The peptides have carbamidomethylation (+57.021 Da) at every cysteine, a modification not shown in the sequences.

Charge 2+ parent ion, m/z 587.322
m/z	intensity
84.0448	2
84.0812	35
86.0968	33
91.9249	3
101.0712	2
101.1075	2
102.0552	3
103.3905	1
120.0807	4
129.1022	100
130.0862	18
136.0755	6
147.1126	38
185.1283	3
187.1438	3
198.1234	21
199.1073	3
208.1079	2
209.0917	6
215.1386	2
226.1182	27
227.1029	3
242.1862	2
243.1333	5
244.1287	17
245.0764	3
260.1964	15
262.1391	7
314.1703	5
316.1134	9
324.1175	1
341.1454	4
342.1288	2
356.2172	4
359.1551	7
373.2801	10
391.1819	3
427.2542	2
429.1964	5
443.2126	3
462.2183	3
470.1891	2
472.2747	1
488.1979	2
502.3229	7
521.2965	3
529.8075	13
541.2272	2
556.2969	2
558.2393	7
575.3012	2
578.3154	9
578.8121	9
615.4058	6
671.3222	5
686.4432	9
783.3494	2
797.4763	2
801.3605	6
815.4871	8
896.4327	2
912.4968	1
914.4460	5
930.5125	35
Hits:
1. KN[+0.9840]DELEAILK - 0.50
2. KN[+0.9840]DELEIALK - 0.25
3. another sequence or form - 0.25
Measured neutral mass: 1172.629 Da
Annotation for the first candidate:
- imm(E-H2O), 84.0448
- imm(K-NH3), 84.0812
- imm(L/I), 86.0968
- a1, 101.1075
- imm(E), 102.0552
- y1-H2O, 129.1022
- y1-NH3, 130.0862
- y1, 147.1126
- int AI, 185.1283
- int EL-CO, 215.1386
- b2-H2O, 226.1182
- b2-NH3, 227.1029
- y2-H2O, 242.1862
- int EL, 243.1333
- b2, 244.1287
- int DE, 245.0764
- y2, 260.1964
- int LEA, 314.1703
- b3-H2O, 341.1454
- b3-NH3, 342.1288
- b3, 359.1551
- y3, 373.2801
- int LEAI, 427.2542
- int ELEA, 443.2126
- b4-H2O, 470.1891
- b4, 488.1979
- prec-H2O++, 578.3154
- prec-NH3++, 578.8121
- y6, 686.4432
- b7-H2O, 783.3494
- y7-H2O, 797.4763
- b7, 801.3605
- y7, 815.4871
- b8-H2O, 896.4327
- y8-H2O, 912.4968
- b8, 914.4460
- y8, 930.5125

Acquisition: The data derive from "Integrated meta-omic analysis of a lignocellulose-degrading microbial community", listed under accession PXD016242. The digesting enzyme was trypsin. Instrument: Q Exactive; fragmentation: HCD.